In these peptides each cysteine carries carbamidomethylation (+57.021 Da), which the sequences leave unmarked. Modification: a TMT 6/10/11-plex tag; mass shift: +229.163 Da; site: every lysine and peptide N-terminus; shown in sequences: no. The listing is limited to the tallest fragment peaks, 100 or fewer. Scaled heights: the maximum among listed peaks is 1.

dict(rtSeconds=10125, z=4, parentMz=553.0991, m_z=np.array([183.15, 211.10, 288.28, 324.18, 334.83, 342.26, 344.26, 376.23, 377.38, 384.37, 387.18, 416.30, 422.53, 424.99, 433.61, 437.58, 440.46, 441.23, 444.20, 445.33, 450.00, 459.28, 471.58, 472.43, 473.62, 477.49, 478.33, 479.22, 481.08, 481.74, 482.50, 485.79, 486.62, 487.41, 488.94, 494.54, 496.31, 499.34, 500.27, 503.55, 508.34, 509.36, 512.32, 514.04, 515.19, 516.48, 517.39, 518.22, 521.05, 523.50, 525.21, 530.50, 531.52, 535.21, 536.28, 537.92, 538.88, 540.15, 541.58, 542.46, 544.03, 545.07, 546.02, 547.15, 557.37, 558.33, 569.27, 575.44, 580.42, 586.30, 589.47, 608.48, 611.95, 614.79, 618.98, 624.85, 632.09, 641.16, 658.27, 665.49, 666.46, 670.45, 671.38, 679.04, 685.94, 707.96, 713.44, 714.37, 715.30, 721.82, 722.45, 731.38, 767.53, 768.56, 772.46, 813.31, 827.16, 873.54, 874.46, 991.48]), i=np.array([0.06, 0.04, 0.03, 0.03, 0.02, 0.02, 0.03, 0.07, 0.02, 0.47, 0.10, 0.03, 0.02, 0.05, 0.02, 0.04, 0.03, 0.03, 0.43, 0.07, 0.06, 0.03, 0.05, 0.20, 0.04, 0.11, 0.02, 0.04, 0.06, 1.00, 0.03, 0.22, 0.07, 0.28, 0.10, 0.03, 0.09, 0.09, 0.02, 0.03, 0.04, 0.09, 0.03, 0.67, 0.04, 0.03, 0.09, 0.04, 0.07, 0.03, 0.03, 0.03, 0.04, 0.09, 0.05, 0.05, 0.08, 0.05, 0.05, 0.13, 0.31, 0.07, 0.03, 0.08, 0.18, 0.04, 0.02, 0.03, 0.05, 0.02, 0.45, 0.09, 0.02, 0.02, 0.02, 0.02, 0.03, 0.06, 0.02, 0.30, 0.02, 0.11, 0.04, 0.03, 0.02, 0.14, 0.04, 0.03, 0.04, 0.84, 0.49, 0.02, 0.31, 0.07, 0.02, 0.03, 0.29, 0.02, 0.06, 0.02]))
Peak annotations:
288.28,y2
384.37,y7++
387.18,y3
444.20,y4
481.74,b9+++
514.04,b10+++
557.37,y5
558.33,y5 isotope
589.47,b12+++
608.48,b13+++
665.49,b8++
670.45,y6
671.38,y6 isotope
721.82,b9++
767.53,y7
768.56,y7 isotope
827.16,b11++
Likeliest peptide: RSKAEELGLPILGVLR 99%
Elemental formula: C94[13C]8H179N25[15N]2O26
Monoisotopic mass: 2208.3724 Da
Cleavages seen: 7 of 15
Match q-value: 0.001
Order not shown by the fragments: R1-G8, L15-R16

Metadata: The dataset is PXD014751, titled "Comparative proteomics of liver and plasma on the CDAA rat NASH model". Sample species: Rattus norvegicus. Recorded for this sample: strain: Han Wistar (RjHan:WI); time: 12 weeks on diet; diet: CDAA and CSAA animals mixed in one TMT plex. Proteolysis: trypsin. These are CID spectra acquired on Orbitrap Fusion Lumos. Fragment masses are of low resolution, good to about 0.5 m/z.